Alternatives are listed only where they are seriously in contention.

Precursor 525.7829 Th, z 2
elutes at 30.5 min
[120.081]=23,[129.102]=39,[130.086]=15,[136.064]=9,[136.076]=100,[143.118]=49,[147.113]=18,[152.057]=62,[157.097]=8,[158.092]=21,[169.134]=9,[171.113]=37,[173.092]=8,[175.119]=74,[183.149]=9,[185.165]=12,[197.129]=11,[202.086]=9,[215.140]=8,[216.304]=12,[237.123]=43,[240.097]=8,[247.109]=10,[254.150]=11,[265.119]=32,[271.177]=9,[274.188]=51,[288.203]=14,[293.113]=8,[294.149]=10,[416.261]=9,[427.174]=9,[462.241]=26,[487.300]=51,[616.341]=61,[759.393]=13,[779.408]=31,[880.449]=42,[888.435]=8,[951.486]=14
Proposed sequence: VATYEAQIR (very strong, 99%)
Mods: none | Formula: C46H75N13O15 | Calculated monoisotopic mass: 1049.5506 Da | Error: +0.7 ppm | Matched intensity: 63% | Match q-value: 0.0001 | Taxon: Proteus mirabilis
Identified fragments: {"136.076": "imm Y", "143.118": "a2", "158.092": "y1-NH3", "171.113": "b2", "173.092": "int(AT)", "175.119": "y1", "237.123": "int(TY-CO)", "247.109": "int(TY-H2O)", "254.150": "b3-H2O", "265.119": "int(TY)", "271.177": "y2-NH3", "288.203": "y2", "293.113": "int(YE)", "416.261": "y3", "487.300": "y4", "616.341": "y5", "779.408": "y6", "880.449": "y7", "951.486": "y8"}

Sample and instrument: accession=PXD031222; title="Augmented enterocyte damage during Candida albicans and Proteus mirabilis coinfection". Species in the dataset: Candida albicans and Proteus mirabilis HI4320. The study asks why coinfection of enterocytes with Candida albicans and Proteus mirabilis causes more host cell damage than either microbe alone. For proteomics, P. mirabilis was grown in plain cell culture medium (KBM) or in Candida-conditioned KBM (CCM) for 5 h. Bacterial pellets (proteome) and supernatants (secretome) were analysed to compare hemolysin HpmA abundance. Conditions of this sample: strain: HI4320; medium: KBM cell culture medium; treatment: none (unconditioned medium); time: 5 h. The peptides result from digestion with trypsin. Analysis was carried out on Q Exactive HF.